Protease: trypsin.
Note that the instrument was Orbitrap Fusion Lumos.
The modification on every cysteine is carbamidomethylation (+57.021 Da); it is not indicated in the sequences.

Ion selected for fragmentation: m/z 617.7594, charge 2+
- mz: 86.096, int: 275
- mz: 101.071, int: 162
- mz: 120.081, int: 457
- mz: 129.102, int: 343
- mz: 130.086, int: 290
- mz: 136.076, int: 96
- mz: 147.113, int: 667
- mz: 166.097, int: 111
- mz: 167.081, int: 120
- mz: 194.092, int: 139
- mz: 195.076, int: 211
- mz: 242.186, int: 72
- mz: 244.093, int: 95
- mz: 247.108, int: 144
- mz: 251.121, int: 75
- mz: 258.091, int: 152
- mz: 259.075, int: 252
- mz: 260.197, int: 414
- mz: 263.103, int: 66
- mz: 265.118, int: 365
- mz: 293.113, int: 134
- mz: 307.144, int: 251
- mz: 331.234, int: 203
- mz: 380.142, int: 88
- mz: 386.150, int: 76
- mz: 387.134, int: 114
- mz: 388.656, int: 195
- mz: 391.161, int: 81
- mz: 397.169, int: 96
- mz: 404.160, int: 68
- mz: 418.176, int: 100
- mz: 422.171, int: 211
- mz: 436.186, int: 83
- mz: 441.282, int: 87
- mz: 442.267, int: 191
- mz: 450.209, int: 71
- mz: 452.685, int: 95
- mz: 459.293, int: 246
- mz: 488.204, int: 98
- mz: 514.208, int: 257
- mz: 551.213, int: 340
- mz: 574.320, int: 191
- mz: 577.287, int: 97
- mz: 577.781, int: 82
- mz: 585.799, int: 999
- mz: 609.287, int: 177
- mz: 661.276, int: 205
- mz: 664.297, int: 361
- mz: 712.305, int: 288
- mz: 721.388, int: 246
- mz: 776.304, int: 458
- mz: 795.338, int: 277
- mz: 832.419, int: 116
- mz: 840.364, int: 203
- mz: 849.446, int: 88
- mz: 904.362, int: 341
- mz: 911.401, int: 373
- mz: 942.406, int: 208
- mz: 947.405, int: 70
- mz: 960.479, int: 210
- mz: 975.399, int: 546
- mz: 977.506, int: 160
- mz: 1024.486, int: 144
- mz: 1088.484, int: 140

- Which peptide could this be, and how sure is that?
  EYFMIDECK
Match confidence: high

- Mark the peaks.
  {"86.096": "L/I immonium", "120.081": "F immonium", "129.102": "y1-H2O", "130.086": "y1-NH3", "136.076": "Y immonium", "147.113": "y1", "265.118": "a2", "293.113": "b2", "307.144": "y2", "418.176": "y3-H2O", "422.171": "b3-H2O", "436.186": "y3", "551.213": "y4", "664.297": "y5", "795.338": "y6", "942.406": "y7"}

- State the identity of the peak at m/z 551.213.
  The peak at m/z 551.213 is assigned to y4, which represents the last 4 residues (DECK), charge 1+.

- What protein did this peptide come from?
  Lipoprotein (CTM59_06460, A0A2M8TP34), residues 138 to 146; the same sequence is also encoded elsewhere (other genes: 11).